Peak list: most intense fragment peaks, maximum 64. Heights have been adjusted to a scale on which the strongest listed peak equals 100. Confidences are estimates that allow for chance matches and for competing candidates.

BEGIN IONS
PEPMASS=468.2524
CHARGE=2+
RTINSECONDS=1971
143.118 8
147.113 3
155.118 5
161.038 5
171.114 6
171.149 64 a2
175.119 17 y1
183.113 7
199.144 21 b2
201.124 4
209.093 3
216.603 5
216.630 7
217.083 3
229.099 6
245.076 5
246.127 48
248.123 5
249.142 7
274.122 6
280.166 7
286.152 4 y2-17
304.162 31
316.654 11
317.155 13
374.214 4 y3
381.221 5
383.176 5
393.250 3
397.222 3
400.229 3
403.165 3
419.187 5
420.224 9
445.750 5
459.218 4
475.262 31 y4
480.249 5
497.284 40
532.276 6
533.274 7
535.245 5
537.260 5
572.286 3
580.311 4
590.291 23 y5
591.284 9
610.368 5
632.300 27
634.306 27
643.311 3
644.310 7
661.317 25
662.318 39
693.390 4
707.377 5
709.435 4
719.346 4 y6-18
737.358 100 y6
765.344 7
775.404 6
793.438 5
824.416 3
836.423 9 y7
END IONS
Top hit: VVFDTAQR [confident, 99%]
Formula: C41H66N12O13
Precursor mass error: +3.2 ppm
Share of listed intensity explained: 36%
Bond coverage: 6 of 7
Stretches of unproven order: A6-Q7
Further peaks fit a co-eluting peptide: C[Carbamidomethyl]IELDER, charge 2, m/z 467.72; its peaks: b2 274.122, y2 304.162, b3 403.165, y3 419.187, y4 532.276, y5 661.317

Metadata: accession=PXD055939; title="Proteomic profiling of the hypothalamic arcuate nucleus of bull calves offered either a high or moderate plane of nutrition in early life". Species sampled: Bos taurus. Sample details: material: hypothalamic arcuate nucleus. The proteins had been digested by trypsin. MS/MS on Q Exactive HF, fragmentation by HCD.